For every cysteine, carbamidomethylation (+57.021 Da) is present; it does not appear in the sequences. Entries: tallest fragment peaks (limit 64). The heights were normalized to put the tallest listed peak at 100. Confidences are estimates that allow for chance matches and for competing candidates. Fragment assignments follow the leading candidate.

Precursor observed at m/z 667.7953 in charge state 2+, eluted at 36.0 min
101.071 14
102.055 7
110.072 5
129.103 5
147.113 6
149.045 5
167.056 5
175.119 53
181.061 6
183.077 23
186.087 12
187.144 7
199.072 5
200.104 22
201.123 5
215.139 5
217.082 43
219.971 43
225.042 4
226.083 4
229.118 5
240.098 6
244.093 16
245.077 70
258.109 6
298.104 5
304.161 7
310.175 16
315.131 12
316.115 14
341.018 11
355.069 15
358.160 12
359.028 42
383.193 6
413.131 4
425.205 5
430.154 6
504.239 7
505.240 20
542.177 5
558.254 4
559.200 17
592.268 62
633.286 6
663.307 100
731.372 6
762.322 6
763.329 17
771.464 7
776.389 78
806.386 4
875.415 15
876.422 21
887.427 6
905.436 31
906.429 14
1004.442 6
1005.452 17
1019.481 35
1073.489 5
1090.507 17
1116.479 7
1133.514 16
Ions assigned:
m/z 175.12: y1
m/z 505.24: y4
m/z 592.27: y5
m/z 663.31: y6
m/z 776.39: y7
m/z 905.44: y8
m/z 1019.48: y9
m/z 1090.51: y10
m/z 245.08: b2
m/z 316.12: b3
m/z 430.15: b4
m/z 559.20: b5
m/z 887.43: y8-H2O
m/z 1073.49: y10-NH3
m/z 298.10: b3-H2O
m/z 413.13: b4-NH3
m/z 542.18: b5-NH3
m/z 217.08: a2
m/z 186.09: AN internal
m/z 226.08: NE-H2O internal
m/z 244.09: NE internal
m/z 315.13: EAN internal
m/z 102.06: immonium E
Best match: DEANELASNTDR
Probability: 99%
Calculated mass: 1333.5746 Da; Cleavages seen: 8 of 11; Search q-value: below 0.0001; Protein: Laminin subunit beta-1 (LanB1, P11046); Position in protein: 1347-1358; Organism: Drosophila melanogaster; Measured neutral mass: 1333.576 Da
Another precursor seems to contribute: AQQELEEAEER, 2+, precursor 666.30. Ions: b2 200.10, y2 304.16, y4 504.24, y5 633.29, y6 762.32, y7 875.42

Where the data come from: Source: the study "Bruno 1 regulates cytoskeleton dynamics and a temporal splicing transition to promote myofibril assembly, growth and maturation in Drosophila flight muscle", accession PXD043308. Sample source (organism): Drosophila melanogaster. Experimental condition: material: flight muscle. Proteolysis: trypsin. Tandem mass spectra were obtained on Q Exactive HF by means of HCD fragmentation.